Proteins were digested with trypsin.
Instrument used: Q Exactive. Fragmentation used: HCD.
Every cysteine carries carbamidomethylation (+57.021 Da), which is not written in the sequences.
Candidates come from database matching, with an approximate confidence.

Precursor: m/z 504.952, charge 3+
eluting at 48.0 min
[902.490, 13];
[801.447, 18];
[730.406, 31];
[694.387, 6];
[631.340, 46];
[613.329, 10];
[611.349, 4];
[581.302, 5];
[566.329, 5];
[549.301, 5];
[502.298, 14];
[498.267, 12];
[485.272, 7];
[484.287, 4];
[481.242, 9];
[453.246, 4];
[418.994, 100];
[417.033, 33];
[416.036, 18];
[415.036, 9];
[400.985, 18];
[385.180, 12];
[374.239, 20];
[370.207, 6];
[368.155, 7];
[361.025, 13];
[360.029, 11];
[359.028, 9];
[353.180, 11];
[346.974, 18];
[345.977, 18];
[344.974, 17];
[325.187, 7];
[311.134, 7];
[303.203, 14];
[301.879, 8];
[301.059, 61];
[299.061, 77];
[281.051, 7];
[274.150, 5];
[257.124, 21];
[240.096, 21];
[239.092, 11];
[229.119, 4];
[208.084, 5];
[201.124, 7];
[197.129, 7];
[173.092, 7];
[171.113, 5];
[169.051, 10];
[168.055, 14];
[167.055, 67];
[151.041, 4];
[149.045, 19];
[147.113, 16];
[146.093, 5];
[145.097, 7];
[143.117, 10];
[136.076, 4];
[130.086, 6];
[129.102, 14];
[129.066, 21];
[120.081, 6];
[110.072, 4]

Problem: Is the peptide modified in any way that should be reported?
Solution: No.

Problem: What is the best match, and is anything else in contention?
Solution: GAQQILTAVEQAGVK
How sure: near certain
Other possibilities: none

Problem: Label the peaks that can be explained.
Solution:
y1: 147.11
y3: 303.20
y4: 374.24
y5: 502.30
y6: 631.34
y7: 730.41
y8: 801.45
y9: 902.49
b2: 129.07
b3: 257.12
b4: 385.18
b5: 498.27
b6: 611.35
y1-H2O: 129.10
y1-NH3: 130.09
y5-NH3: 485.27
y6-H2O: 613.33
b3-NH3: 240.10
b4-NH3: 368.16
b5-NH3: 481.24
b7-H2O: 694.39
internal QQI: 370.21

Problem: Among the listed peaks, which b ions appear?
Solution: b2, b3, b4, b5 and b6.

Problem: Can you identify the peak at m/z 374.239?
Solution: It is y4 at m/z 374.239: the last 4 residues (AGVK), charge 1+.

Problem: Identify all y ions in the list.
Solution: y1, y3, y4, y5, y6, y7, y8 and y9.